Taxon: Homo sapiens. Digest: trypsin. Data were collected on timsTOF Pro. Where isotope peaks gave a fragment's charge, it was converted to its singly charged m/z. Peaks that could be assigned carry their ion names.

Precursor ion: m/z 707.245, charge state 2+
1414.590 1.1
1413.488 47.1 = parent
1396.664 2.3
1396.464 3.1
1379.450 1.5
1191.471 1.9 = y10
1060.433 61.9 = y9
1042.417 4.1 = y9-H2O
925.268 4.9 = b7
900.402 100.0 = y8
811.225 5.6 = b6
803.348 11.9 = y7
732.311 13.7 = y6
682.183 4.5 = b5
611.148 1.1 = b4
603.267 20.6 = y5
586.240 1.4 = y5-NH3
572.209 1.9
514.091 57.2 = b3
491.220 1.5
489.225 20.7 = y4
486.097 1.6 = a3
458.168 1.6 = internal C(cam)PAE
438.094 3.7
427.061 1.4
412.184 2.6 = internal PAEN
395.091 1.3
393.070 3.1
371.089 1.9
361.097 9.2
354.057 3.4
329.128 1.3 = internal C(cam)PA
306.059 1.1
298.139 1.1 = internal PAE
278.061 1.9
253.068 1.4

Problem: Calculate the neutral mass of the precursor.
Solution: That works out to 1412.475 Da: (m/z − 1.00728) × 2.

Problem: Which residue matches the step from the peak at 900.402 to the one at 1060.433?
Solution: The separation is 160.031, consistent with cysteine (C) with carbamidomethylation at residue mass 160.031.

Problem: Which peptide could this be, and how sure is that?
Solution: C(cys)MC(cam)PAENPGC(cam)R 90%

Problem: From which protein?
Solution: Fibulin-5 (FBLN5, Q9UBX5), residues 332 to 342.

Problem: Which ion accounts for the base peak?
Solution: At m/z 900.402: y8, corresponding to the last 8 residues (PAENPGCR), charge 1+.

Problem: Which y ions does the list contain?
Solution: y4, y5, y6, y7, y8, y9 and y10.